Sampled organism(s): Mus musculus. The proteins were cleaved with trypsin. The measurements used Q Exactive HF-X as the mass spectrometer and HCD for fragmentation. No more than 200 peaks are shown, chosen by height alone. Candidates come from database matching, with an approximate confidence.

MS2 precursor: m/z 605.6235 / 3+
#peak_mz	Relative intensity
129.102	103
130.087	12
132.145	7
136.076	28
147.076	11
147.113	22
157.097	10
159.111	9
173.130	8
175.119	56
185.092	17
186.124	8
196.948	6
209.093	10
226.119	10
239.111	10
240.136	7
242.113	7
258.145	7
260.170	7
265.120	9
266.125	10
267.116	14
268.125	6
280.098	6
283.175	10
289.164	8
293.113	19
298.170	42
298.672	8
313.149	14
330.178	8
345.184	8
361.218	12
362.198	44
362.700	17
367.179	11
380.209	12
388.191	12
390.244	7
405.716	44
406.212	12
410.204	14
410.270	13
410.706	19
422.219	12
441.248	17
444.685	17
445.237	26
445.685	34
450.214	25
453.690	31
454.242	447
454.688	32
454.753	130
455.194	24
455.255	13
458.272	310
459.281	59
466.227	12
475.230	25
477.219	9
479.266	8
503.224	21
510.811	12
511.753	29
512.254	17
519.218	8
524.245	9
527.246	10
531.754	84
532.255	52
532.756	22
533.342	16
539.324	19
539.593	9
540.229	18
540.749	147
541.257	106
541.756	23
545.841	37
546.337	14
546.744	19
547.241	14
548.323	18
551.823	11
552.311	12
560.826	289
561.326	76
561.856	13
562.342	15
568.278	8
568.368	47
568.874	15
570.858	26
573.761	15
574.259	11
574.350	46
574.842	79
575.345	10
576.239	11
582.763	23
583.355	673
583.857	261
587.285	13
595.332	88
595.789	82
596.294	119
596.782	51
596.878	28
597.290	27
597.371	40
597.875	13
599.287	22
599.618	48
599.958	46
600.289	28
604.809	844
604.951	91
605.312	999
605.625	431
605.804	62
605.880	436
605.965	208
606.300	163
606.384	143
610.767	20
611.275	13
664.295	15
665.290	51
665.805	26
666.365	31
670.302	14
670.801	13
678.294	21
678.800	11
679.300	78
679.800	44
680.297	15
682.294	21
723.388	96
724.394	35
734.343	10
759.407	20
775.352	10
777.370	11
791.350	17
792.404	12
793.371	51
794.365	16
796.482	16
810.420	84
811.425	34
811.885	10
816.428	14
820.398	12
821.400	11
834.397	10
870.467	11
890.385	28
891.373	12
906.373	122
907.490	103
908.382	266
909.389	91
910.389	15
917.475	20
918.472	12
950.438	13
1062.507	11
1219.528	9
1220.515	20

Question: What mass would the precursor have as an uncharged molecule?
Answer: 1813.849 Da, where the mass equals 3 times (m/z − 1.00728).

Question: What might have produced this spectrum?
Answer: {"SSGRSCSKDPSGAHPSVR": "99%"}

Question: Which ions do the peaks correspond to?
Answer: [(147.076, "a2+"), (157.097, "int(PS-CO)"), (175.119, "y1+"), (185.092, "int(PS)"), (242.113, "int(PSG)"), (266.125, "int(GAH)"), (289.164, "y5-H2O++"), (298.170, "y5++"), (298.672, "y5++ 13C"), (313.149, "int(PSGA)"), (361.218, "y3+"), (362.198, "y7++"), (362.700, "y7++ 13C"), (388.191, "b4+"), (405.716, "y8++"), (441.248, "y4-NH3+"), (445.237, "y9-H2O++"), (445.685, "b9-H2O++"), (454.242, "y9++"), (458.272, "y4+"), (475.230, "b5+"), (503.224, "b10++"), (511.753, "y10++"), (512.254, "y10++ 13C"), (546.744, "b11++"), (547.241, "b11++ 13C"), (595.332, "y5+"), (599.618, "prec-H2O+++"), (605.625, "prec+++"), (610.767, "b13++"), (666.365, "y6+"), (670.302, "b14-H2O++"), (670.801, "b14-H2O++ 13C"), (679.300, "b14++"), (679.800, "b14++ 13C"), (680.297, "b14++ 13C2"), (723.388, "y7+"), (724.394, "y7+ 13C"), (775.352, "b8-H2O+"), (793.371, "b8+"), (810.420, "y8+"), (811.425, "y8+ 13C"), (811.885, "b17-H2O++"), (890.385, "b9-H2O+"), (891.373, "b9-NH3+"), (907.490, "y9+"), (908.382, "b9+"), (909.389, "b9+ 13C"), (910.389, "b9+ 13C2"), (1220.515, "b13+")]

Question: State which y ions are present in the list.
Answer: y1, y3, y4, y5, y6, y7, y8, y9 and y10.

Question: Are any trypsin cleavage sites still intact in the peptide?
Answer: 2 left uncut: after R4 and K8.